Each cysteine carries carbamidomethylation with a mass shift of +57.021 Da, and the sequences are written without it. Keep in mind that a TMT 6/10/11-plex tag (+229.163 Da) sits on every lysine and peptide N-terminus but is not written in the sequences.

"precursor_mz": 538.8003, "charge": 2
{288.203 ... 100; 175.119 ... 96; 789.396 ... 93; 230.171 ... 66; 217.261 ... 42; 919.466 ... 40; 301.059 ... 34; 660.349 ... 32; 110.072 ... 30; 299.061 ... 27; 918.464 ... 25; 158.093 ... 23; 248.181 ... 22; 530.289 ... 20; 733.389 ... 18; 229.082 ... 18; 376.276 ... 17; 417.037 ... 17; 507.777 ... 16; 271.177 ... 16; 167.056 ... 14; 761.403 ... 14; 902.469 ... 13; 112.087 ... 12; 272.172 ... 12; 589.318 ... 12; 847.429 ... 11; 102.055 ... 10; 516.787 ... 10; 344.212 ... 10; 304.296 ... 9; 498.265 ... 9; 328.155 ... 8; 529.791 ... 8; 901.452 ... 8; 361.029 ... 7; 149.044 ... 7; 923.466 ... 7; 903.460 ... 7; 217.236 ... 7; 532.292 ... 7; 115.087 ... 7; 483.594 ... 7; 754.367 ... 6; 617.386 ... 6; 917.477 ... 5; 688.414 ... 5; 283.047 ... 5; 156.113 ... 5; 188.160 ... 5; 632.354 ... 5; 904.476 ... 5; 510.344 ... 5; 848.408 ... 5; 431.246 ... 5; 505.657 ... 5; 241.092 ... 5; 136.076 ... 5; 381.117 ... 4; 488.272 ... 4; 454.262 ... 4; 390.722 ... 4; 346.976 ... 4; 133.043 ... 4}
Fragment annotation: y1+ +R 175.12, y2+ +I 288.20, y7+ 733.39, b1+ +N 344.21, b2+ +S 431.25, b3+ +T 532.29, b4+ +G 589.32, b5+ +A 660.35, b6+ +E 789.40, b7+ +I 902.47, y1-NH3+ 158.09, y2-NH3+ 271.18, a5+ 632.35, a6+ 761.40, parent-H2O++ 529.79, parent-NH3++ 530.29, imm E 102.06, imm R-NH3 112.09, intact tag 230.17
Putative peptide: NSTGAEIR
How sure: tentative
Other candidates: NSTGAELR [tentative]
I/L variants: identical fragment masses.
Neutral mass: 1075.586 Da

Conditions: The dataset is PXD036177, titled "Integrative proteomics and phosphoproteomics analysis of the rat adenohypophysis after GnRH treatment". The sample derives from Rattus norvegicus. The sample: material: adenohypophysis; multiplexed conditions: negative control and GnRH (gonadorelin) treated. The proteins were cleaved with trypsin. The fragmentation method was HCD, and the measurements were made on Q Exactive HF.